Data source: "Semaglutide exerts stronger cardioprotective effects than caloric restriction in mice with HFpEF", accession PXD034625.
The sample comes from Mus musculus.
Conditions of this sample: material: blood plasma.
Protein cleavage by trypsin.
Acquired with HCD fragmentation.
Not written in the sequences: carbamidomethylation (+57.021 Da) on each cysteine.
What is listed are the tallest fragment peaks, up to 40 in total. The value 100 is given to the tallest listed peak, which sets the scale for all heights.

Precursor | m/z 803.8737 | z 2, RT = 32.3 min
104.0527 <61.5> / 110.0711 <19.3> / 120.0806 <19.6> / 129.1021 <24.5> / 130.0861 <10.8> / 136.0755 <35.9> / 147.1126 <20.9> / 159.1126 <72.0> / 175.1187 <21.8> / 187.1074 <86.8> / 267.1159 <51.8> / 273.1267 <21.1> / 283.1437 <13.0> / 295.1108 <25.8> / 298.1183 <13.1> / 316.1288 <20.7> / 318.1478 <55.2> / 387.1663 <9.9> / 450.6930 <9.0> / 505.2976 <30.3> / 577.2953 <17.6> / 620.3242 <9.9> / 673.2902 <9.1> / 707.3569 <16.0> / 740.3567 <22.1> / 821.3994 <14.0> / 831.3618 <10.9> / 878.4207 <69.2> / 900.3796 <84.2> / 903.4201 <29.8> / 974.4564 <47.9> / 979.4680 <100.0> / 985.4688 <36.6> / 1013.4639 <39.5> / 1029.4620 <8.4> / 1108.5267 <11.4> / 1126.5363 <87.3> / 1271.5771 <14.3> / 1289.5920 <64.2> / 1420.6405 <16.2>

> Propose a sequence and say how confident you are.
SVMYFTGNSDGSTIK, 99%

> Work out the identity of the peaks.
{"y1": 147.1126, "y5": 505.2976, "y6": 620.3242, "y7": 707.3569, "y8": 821.3994, "y9": 878.4207, "y10": 979.4680, "y11": 1126.5363, "y12": 1289.5920, "y13": 1420.6405, "b2": 187.1074, "b3": 318.1478, "y1-H2O": 129.1021, "y1-NH3": 130.0861, "y11-H2O": 1108.5267, "a2": 159.1126, "int(MY-CO)": 267.1159, "int(MY)": 295.1108, "imm(M)": 104.0527, "imm(F)": 120.0806, "imm(Y)": 136.0755}

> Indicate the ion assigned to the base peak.
The ion y10 accounts for m/z 979.4680: the last 10 residues (TGNSDGSTIK), charge 1+.

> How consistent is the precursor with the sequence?
The expected m/z is 803.8745, making the error -1.0 ppm.

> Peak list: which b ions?
b2 and b3.

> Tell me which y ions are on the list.
y1, y5, y6, y7, y8, y9, y10, y11, y12 and y13.